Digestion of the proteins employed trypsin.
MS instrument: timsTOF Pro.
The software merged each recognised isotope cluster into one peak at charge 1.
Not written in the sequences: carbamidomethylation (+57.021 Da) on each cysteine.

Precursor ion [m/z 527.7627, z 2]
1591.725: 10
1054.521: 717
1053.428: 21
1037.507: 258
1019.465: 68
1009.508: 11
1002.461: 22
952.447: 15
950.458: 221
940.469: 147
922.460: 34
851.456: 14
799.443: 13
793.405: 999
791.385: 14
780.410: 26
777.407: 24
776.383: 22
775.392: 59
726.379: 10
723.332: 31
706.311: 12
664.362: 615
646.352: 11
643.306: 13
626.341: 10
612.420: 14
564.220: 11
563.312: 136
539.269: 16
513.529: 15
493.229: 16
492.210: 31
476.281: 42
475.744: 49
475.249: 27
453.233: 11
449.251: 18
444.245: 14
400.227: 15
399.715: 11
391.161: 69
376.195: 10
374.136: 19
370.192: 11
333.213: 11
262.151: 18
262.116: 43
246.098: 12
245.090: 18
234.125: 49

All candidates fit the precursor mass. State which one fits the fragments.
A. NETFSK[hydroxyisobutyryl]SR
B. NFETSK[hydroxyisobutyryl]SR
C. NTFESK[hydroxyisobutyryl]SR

Answer B: NFETSK[hydroxyisobutyryl]SR. Ion matches (b and y): 5 for A, 9 for B and 5 for C.

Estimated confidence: good, 90%
Matched peaks:
262.151  y(2)
476.281  y(3)
563.312  y(4)
664.362  y(5)
793.405  y(6)
940.469  y(7)
262.116  b(2)
391.161  b(3)
492.210  b(4)
646.352  y(5)-H2O
775.392  y(6)-H2O
776.383  y(6)-NH3
922.460  y(7)-H2O
245.090  b(2)-NH3
374.136  b(3)-NH3
234.125  a(2)
1054.521  p